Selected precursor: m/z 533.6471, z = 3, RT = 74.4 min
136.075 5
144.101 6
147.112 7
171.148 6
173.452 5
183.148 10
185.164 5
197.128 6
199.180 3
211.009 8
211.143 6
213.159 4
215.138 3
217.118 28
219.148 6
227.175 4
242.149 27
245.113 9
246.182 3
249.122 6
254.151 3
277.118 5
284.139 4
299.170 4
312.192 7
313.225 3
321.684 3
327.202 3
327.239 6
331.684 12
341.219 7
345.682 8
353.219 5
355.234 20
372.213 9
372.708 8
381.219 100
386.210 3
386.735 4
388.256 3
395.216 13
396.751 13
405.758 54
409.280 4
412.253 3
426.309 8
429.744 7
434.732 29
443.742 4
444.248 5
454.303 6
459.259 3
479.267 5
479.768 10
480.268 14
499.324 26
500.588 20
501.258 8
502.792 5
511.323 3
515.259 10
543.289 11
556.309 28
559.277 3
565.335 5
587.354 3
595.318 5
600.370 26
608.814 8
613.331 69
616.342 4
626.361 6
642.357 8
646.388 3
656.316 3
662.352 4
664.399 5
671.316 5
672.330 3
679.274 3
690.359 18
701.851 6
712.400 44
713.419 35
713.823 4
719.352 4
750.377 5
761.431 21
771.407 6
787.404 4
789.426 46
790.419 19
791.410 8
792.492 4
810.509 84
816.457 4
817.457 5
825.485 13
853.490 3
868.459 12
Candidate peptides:
* RKEEFVPLTPGVVK	very strong, 99%
Modified residues: none
Molecular formula: C74H123N19O20
Monoisotopic mass: 1597.9192 Da
Mass error: +0.2 ppm
Intensity explained: 33%
Bonds covered: 8 of 13
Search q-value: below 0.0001
From protein: Cysteine--tRNA ligase (cysS, C0CXI1)
Protein positions: 10-23
Observed mass: 1597.919 Da
Fragment assignments:
* 147.112 = y1+
* 246.182 = y2+
* 254.151 = internal PGV
* 312.192 = internal PLT
* 327.239 = y3-H2O+
* 345.682 = b5++
* 353.219 = internal PGVV
* 386.210 = b6-H2O++
* 395.216 = b6++
* 396.751 = y8-H2O++
* 405.758 = y8++
* 443.742 = b7++
* 499.324 = y5+
* 543.289 = b4+
* 565.335 = internal PLTPGV
* 600.370 = y6+
* 690.359 = b5+
* 761.431 = a6+
* 771.407 = b6-H2O+
* 789.426 = b6+
* 792.492 = y8-H2O+
* 810.509 = y8+
* 868.459 = b7-H2O+

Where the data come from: Recorded for this sample: material: cell lysate; treatment: vehicle (DMSO); time: 4 h. The protein sample was treated with trypsin for digestion. Acquisition was done on Orbitrap Fusion.